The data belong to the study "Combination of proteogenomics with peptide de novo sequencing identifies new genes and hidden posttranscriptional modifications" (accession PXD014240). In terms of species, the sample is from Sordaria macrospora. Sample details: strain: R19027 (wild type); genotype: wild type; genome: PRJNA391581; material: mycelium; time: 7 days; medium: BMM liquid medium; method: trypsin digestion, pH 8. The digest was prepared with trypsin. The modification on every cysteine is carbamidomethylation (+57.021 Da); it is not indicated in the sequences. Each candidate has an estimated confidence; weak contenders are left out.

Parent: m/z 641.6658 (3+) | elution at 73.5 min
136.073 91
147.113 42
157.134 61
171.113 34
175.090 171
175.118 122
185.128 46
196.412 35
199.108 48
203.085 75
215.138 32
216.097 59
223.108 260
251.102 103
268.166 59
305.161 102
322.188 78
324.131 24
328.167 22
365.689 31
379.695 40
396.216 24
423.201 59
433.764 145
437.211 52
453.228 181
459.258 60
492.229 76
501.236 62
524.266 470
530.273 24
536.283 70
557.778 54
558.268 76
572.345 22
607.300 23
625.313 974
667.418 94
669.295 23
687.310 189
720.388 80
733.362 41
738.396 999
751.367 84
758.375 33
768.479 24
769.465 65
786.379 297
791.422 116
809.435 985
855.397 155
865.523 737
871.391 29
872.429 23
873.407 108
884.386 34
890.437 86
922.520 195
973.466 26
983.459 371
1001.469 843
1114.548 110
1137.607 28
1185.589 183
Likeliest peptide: SYLGHEVSQIALTAMFR - near certain, 99%
Error: +1.8 ppm | Matched intensity: 80% | Bond coverage: 13 of 16 | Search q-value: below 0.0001 | Taxon: Sordaria macrospora | Order taken from the database: S1-Y2, L3-H5
Peak identities:
136.073 91 unknown
147.113 42 unknown
157.134 61 internal IA-CO
171.113 34 internal LG
175.090 171 internal AM-CO
175.118 122 y1
185.128 46 internal IA
196.412 35 unknown
199.108 48 unknown
203.085 75 internal AM
215.138 32 internal LT
216.097 59 internal SQ
223.108 260 a2
251.102 103 b2
268.166 59 unknown
305.161 102 y2-NH3
322.188 78 y2
324.131 24 internal GHE
328.167 22 unknown
365.689 31 unknown
379.695 40 unknown
396.216 24 y7-H2O^2+
423.201 59 internal GHEV
433.764 145 unknown
437.211 52 b8^2+
453.228 181 y3
459.258 60 unknown
492.229 76 b9-H2O^2+
501.236 62 b9^2+
524.266 470 y4
530.273 24 a5
536.283 70 unknown
557.778 54 b10^2+
558.268 76 b5
572.345 22 unknown
607.300 23 y5-H2O
625.313 974 y5
667.418 94 unknown
669.295 23 b6-H2O
687.310 189 b6
720.388 80 y6-H2O
733.362 41 unknown
738.396 999 y6
751.367 84 unknown
758.375 33 unknown
768.479 24 unknown
769.465 65 unknown
786.379 297 b7
791.422 116 y7-H2O
809.435 985 y7
855.397 155 b8-H2O
865.523 737 unknown
871.391 29 unknown
872.429 23 unknown
873.407 108 b8
884.386 34 unknown
890.437 86 unknown
922.520 195 y8
973.466 26 unknown
983.459 371 b9-H2O
1001.469 843 b9
1114.548 110 b10
1137.607 28 y10
1185.589 183 b11